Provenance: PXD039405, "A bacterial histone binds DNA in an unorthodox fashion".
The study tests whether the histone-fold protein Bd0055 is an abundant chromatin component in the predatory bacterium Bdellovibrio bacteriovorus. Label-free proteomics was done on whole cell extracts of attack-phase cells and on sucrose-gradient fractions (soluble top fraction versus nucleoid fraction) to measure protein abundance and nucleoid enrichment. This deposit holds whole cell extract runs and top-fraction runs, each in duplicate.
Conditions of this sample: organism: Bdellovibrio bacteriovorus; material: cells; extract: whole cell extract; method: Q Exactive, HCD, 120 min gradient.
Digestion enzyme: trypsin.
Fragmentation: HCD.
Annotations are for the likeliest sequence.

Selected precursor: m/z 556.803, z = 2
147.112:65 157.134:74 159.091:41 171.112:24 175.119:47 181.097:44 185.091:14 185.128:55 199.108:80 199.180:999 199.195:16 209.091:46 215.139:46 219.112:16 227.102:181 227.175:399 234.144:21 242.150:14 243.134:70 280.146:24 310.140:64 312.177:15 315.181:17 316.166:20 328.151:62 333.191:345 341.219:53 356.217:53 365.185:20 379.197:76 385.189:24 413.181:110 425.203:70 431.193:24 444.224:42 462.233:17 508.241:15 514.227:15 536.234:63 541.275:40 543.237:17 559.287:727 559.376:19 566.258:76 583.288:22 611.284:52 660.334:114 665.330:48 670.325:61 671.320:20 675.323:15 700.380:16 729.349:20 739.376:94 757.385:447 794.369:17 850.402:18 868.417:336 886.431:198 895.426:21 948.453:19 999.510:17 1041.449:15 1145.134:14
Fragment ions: 147.112 y1 +K; 333.191 y2 +W; 462.233 y3 +E; 559.287 y4 +P; 280.146 y4++; 660.334 y5 +T; 757.385 y6 +P; 379.197 y6++; 886.431 y7 +E; 999.510 y8 +I; 227.175 b2 +LI; 356.217 b3 +E; 315.181 y2-H2O; 316.166 y2-NH3; 444.224 y3-H2O; 541.275 y4-H2O; 739.376 y6-H2O; 868.417 y7-H2O; 199.180 a2; 171.112 internal PT-CO; 181.097 internal PT-H2O; 199.108 internal PT; 209.091 internal EP-H2O; 215.139 internal IE-CO; 227.102 internal EP; 243.134 internal IE; 310.140 internal EPT-H2O; 328.151 internal EPT; 413.181 internal PEW; 425.203 internal EPTP; 514.227 internal TPEW; 611.284 internal PTPEW; 159.091 imm. W
Suggested sequence: LIEPTPEWK (confidence 0.99)
Modifications: none
Elemental formula: C53H81N11O15
Calculated mass: 1111.5914 Da
Matched intensity: 85%
Bond coverage: 8 of 8
Precursor neutral mass: 1111.591 Da
Order not shown by the fragments: none